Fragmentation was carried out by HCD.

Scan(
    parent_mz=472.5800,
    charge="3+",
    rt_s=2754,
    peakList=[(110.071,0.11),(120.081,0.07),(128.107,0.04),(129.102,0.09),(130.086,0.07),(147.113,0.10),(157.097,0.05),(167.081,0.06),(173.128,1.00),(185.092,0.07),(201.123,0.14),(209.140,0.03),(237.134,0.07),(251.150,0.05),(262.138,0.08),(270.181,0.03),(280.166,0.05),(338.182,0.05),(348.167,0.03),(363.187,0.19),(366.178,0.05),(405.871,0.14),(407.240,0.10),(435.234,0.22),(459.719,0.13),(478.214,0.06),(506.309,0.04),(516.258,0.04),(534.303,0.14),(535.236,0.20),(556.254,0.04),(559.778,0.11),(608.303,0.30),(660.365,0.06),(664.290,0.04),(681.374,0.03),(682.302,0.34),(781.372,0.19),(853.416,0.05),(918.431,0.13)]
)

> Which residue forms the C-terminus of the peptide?
It is lysine (K).

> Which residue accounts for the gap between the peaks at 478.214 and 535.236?
The residue matching the gap of 57.022 is glycine (G), residue mass 57.021.

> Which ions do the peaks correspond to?
147.113 [y1], 262.138 [y2], 363.187 [y3], 478.214 [y4], 535.236 [y5], 682.302 [y6], 781.372 [y7], 918.431 [y8], 459.719 [y8++], 516.258 [y9++], 559.778 [y10++], 608.303 [y11++], 405.871 [y11+++], 201.123 [b2], 129.102 [y1-H2O], 130.086 [y1-NH3], 664.290 [y6-H2O], 280.166 [b3-H2O], 173.128 [a2], 270.181 [a3], 157.097 [internal-PS-CO], 167.081 [internal-PS-H2O], 185.092 [internal-PS], 209.140 [internal-HV-CO], 237.134 [internal-HV], 251.150 [internal-LH], 338.182 [internal-SLH], 435.234 [internal-PSLH], 534.303 [internal-PSLHV], 681.374 [internal-PSLHVF], 110.071 [Imm-H], 120.081 [Imm-F]

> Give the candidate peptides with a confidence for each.
#1 SLPSLHVFGDTDK 90%